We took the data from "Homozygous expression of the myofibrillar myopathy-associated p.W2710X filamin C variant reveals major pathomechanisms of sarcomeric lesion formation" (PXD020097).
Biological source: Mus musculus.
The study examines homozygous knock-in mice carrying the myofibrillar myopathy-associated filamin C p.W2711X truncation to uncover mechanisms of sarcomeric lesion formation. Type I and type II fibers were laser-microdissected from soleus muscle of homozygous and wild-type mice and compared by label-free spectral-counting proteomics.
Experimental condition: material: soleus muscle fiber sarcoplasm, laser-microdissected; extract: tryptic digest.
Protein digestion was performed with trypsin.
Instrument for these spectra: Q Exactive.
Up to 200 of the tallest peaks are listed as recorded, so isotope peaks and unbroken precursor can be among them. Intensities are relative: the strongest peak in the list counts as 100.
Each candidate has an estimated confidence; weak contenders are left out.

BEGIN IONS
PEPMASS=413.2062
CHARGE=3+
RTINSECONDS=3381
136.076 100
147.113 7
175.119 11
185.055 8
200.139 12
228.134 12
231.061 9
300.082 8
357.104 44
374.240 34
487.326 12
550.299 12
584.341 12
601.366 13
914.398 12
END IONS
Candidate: DDSGVYNINLK (confident)
Molecular formula: C53H84N14O20 | Calculated mass: 1236.5986 Da | Share of listed intensity explained: 86% | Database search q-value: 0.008 | Observed mass: 1236.597 Da
Fragment matches:
mz,ion
136.08,imm(Y)
147.11,y1+
200.14,int(NI-CO)
228.13,int(NI)
231.06,b2+
300.08,b3-H2O+
357.10,b4-H2O+
374.24,y3+
487.33,y4+
584.34,y5-NH3+
601.37,y5+